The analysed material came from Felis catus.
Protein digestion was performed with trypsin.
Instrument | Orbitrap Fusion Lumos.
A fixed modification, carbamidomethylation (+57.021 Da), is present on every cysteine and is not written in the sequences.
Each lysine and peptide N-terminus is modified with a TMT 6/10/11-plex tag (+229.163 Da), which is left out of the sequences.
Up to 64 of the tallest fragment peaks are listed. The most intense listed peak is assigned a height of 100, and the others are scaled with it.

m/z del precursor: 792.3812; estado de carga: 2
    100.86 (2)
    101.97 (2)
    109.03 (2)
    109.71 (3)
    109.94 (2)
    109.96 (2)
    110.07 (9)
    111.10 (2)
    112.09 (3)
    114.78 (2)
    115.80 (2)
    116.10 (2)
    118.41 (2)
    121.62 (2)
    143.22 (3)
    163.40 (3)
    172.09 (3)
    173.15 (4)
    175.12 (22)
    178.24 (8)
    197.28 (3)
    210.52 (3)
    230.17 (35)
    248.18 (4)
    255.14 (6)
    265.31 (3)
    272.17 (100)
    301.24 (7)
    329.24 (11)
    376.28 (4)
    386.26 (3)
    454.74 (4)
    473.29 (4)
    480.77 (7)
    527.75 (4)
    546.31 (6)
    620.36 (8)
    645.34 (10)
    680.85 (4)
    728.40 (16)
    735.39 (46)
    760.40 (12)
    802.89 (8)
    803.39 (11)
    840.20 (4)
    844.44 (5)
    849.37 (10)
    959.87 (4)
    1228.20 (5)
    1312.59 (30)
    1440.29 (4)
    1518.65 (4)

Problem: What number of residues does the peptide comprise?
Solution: The peptide has 12 residues.

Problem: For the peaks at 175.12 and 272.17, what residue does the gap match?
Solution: The spacing of 97.05 matches proline (P), whose residue mass is 97.05.

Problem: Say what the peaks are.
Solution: 175.12 = y1 +R, 272.17 = y2 +P, 849.37 = y7, 329.24 = b1 +V, 386.26 = b2 +G, 473.29 = b3 +S, 620.36 = b4 +F, 735.39 = b5 +D, 1312.59 = b10, 255.14 = y2-NH3, 301.24 = a1, 112.09 = imm(R-NH3), 230.17 = cleaved tag

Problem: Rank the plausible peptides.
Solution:
1) VGSFDPYSDDPR	confident